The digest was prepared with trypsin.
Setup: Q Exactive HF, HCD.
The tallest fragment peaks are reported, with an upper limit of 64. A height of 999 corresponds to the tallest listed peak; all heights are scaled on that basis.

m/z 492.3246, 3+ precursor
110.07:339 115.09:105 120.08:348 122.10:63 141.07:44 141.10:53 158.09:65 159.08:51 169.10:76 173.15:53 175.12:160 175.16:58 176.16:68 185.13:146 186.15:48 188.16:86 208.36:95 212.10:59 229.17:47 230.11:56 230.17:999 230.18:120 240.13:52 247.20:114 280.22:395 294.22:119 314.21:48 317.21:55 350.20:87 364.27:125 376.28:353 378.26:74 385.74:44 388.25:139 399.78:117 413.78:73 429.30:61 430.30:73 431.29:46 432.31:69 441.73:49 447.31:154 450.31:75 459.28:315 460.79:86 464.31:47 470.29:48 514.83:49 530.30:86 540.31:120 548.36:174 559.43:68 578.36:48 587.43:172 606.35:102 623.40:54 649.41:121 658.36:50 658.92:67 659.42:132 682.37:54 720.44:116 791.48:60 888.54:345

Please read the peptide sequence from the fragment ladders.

The 3+ precursor ion, m/z 492.3246, has neutral mass 1473.952 Da.

For the y series, read from the C-terminus and start from water plus a proton (19.018):
y1 376.28: +357.26 = K(+229.16)
y2 447.31: +71.03 = A
y3 548.36: +101.05 = T
y4 649.41: +101.05 = T
y5 720.44: +71.03 = A
y6 791.48: +71.04 = A
y7 888.54: +97.06 = P
Between the last y ion and the whole peptide (MH+): 586.42 = K(+229.16) with the terminal +229.16

Record: peptide [TMT6plex]-K[TMT6plex]PAATTAK[TMT6plex], matched; mass 1473.949 Da, calculated.

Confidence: near certain
Explained peaks:
230.17: cleaved tag
240.13: PAA internal
294.22: b1^2+
376.28: y1
378.26: b3^2+
413.78: b4^2+
429.30: y2-H2O
447.31: y2
464.31: b5^2+
514.83: b6^2+
548.36: y3
559.43: a1
587.43: b1
649.41: y4
720.44: y5
791.48: y6
888.54: y7